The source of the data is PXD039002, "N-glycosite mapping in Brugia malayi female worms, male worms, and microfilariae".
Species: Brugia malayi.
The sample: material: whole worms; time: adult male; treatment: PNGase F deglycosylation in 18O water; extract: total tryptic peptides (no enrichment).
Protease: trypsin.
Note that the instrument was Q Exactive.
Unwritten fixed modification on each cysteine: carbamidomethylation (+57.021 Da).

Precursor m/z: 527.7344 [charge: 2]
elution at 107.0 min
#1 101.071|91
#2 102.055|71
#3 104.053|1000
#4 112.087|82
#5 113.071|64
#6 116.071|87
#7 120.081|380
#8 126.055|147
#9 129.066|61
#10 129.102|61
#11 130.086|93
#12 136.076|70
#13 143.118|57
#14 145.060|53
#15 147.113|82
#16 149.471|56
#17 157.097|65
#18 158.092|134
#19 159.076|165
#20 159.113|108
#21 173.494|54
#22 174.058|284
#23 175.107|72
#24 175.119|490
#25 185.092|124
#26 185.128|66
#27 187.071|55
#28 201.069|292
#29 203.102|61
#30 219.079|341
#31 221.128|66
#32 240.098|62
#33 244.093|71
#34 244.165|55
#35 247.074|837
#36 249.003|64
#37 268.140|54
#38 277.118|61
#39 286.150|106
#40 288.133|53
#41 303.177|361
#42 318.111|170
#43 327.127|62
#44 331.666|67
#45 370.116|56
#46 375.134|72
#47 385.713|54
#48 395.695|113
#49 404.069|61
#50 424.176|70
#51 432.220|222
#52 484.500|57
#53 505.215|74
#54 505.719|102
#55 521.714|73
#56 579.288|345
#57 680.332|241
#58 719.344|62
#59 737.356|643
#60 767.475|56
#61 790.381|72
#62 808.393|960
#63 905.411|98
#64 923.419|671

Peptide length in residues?
It contains 9 residues.

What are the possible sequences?
- MDAGTFEQR (confidence 0.99)

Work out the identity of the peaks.
101.071 immonium Q
102.055 immonium E
104.053 immonium M
112.087 immonium R-NH3
120.081 immonium F
129.066 internal AG
158.092 y1-NH3+
159.076 internal GT
175.119 y1+
187.071 internal DA
219.079 a2+
244.093 internal DAG
247.074 b2+
277.118 internal FE
286.150 y2-NH3+
303.177 y2+
318.111 b3+
331.666 y5-H2O++
375.134 b4+
395.695 y7-H2O++
432.220 y3+
579.288 y4+
680.332 y5+
719.344 y6-H2O+
737.356 y6+
790.381 y7-H2O+
808.393 y7+
905.411 y8-H2O+
923.419 y8+